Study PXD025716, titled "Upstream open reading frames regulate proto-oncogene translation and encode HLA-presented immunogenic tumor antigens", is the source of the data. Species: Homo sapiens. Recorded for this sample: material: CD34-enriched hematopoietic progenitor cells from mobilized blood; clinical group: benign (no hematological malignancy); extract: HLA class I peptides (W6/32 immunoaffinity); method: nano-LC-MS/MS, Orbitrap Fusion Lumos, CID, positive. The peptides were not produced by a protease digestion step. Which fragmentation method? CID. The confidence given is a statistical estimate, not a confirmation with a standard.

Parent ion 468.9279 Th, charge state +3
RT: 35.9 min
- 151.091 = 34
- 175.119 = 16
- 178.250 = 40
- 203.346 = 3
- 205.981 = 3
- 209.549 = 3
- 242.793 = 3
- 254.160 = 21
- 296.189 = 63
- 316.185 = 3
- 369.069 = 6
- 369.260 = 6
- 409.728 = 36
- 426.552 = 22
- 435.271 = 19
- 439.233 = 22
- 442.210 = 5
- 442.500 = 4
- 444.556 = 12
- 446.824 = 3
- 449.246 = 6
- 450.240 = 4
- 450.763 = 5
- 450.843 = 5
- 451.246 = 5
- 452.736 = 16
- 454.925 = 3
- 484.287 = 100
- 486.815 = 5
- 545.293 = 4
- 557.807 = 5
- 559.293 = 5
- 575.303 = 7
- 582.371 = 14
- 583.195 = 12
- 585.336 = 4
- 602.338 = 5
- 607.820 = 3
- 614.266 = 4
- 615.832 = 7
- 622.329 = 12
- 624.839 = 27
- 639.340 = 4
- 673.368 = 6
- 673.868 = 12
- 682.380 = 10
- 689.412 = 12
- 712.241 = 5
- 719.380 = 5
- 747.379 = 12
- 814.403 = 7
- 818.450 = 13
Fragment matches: [(175.119, "y1 +R"), (435.271, "y3 +FL"), (296.189, "y4²⁺ +R"), (575.303, "y9²⁺"), (624.839, "y10²⁺ +V"), (369.260, "b3 +RVL"), (484.287, "b4 +D"), (585.336, "b5 +T"), (814.403, "b7 +ND"), (559.293, "b9²⁺ +RF"), (615.832, "b10²⁺ +L"), (452.736, "y7-NH3²⁺")]
Call: RVLDTNDRFLR (99%)
Chemical formula: C60H101N21O18
Explained intensity: 41%
Neutral mass: 1403.762 Da